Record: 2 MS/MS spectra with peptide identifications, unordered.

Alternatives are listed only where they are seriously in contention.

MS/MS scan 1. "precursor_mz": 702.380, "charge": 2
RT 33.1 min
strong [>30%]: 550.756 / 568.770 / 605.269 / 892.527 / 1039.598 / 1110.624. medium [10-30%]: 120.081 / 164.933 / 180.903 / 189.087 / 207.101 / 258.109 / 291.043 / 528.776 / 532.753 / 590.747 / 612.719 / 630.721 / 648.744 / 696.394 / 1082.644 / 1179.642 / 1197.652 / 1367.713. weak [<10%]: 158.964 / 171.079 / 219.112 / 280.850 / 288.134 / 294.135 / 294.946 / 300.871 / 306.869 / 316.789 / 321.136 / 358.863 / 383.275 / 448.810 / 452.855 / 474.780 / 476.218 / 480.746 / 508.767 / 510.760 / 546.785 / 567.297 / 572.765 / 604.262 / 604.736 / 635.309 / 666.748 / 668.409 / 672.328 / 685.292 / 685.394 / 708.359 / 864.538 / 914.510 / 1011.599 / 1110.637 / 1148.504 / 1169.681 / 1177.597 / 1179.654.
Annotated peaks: 207.101 [y2 +TS]; 294.135 [y3 +S]; 708.359 [y7]; 1177.597 [y11]; 383.275 [b3 +IIR]; 696.394 [b6 +PSE]; 892.527 [b8 +PV]; 1039.598 [b9 +F]; 1110.624 [b10 +A]; 1197.652 [b11 +S]; 189.087 [y2-H2O]; 1179.654 [b11-H2O]; 668.409 [a6]; 864.538 [a8]; 1011.599 [a9]; 1082.644 [a10]; 1169.681 [a11]; 120.081 [imm. F]
Interpretation: IIRPSEPVFASTS, 99%
From protein: Uncharacterized protein (D915_002029, A0A4E0RII0); Precursor neutral mass: 1402.745 Da

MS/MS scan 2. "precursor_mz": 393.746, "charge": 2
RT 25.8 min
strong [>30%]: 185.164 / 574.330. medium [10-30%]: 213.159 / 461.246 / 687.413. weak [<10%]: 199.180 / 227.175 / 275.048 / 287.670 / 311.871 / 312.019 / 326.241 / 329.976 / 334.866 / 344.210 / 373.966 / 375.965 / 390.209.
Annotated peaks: 390.209 [y3 +NTR]; 461.246 [y4 +A]; 574.330 [y5 +L]; 287.670 [y5++]; 687.413 [y6 +I]; 344.210 [y6++]; 213.159 [b2 +VI]; 326.241 [b3 +L]; 185.164 [a2]; 199.180 [internal-IL-CO]; 227.175 [internal-IL]
Interpretation: VILANTR, 99%
From protein: Uncharacterized protein (D915_007343, A0A2H1C3K8); Precursor neutral mass: 785.477 Da

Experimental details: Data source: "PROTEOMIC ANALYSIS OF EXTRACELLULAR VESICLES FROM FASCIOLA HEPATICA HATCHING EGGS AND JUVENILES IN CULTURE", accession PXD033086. Taxonomy: Fasciola hepatica. Protein cleavage by trypsin. Mass spectrometer used: TripleTOF 6600.